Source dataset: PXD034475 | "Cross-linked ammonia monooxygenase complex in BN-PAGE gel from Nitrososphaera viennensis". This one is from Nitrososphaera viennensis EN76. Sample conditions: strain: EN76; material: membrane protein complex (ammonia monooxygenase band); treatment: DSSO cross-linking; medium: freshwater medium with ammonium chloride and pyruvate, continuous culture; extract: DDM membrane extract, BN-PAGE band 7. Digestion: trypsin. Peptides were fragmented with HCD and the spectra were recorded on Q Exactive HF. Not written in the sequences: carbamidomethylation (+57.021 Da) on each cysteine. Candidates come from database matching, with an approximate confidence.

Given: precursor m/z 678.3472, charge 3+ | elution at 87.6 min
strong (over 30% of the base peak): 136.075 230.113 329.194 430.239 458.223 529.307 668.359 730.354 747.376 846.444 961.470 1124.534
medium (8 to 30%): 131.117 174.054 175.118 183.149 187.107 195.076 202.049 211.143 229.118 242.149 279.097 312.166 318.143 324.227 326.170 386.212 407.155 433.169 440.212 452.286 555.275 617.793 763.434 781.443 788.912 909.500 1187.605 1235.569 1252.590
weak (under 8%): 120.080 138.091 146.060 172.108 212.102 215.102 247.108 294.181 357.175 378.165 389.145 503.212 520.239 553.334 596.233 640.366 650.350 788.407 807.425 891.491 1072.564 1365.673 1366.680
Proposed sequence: TQVEPILQYDVW[Dioxidation]VTPGR (confidence 90%)
Calculated mass: 2032.0266 Da | Precursor mass error: -3.3 ppm | Matched intensity: 89% | Bonds covered: 13 of 16 | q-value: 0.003 | Source protein: Uncharacterized protein (NVIE_028080, A0A060HKP0) | Taxon: Nitrososphaera viennensis | Measured neutral mass: 2032.020 Da | Order not fixed by the main ion series: T1-Q2, V3-E4, P15-G16
Assignments:
- y1, 175.118
- y3, 329.194
- y4, 430.239
- y5, 529.307
- y6, 747.376
- y7, 846.444
- y8, 961.470
- y9, 1124.534
- y10, 1252.590
- y11, 1365.673
- y13^2+, 788.407
- b2, 230.113
- b4, 458.223
- b5, 555.275
- b6, 668.359
- b7, 781.443
- b8, 909.500
- b9, 1072.564
- y3-17, 312.166
- y6-17, 730.354
- y10-17, 1235.569
- y10-18^2+, 617.793
- b2-18, 212.102
- b4-18, 440.212
- b6-18, 650.350
- b7-18, 763.434
- b8-18, 891.491
- a6, 640.366
- PI-28 internal, 183.149
- DV-28 internal, 187.107
- PI internal, 211.143
- DV internal, 215.102
- VE internal, 229.118
- LQ internal, 242.149
- YD internal, 279.097
- VW[Dioxidation] internal, 318.143
- PIL internal, 324.227
- VEP internal, 326.170
- QVE internal, 357.175
- YDV internal, 378.165
- QYD internal, 407.155
- DVW[Dioxidation] internal, 433.169
- PILQ internal, 452.286
- LQYD internal, 520.239
- YDVW[Dioxidation] internal, 596.233
- imm Y, 136.075
- y13^2+ isotope, 788.912
- y11 isotope, 1366.680